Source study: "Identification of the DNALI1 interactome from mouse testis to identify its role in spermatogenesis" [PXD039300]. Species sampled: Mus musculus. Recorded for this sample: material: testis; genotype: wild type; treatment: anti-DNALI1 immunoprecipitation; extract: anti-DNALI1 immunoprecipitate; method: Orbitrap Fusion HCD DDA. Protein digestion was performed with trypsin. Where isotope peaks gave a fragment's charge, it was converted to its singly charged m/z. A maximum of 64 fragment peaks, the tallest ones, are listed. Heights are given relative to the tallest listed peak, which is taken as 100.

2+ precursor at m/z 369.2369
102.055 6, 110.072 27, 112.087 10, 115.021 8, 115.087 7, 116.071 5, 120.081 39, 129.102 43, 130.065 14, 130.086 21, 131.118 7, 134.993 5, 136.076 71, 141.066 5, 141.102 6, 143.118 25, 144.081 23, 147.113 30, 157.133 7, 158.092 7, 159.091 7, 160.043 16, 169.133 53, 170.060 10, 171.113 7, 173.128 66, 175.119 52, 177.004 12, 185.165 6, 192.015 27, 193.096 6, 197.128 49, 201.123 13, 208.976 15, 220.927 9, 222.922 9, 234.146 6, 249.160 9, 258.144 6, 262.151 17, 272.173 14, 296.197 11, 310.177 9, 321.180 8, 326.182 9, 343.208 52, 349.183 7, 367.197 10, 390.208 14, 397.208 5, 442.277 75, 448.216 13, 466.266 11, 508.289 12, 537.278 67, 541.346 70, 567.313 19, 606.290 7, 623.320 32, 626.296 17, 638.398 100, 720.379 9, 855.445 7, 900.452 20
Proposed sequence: VPVGLPR [95%]
Calculated monoisotopic mass: 736.4596 Da | Precursor error: -0.4 ppm | Backbone bonds with an ion: 5 of 6 | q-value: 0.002 | Source protein: Uncharacterized protein (4732440D04Rik, Q3UUX8) | Residues: 72-78 | Residues whose order the peaks leave open: G4-L5
Explained peaks:
ion	m/z
y1	175.119
y2	272.173
y4	442.277
y5	541.346
y6	638.398
b2	197.128
b3	296.197
y1-NH3	158.092
a2	169.133
immonium R-NH3	112.087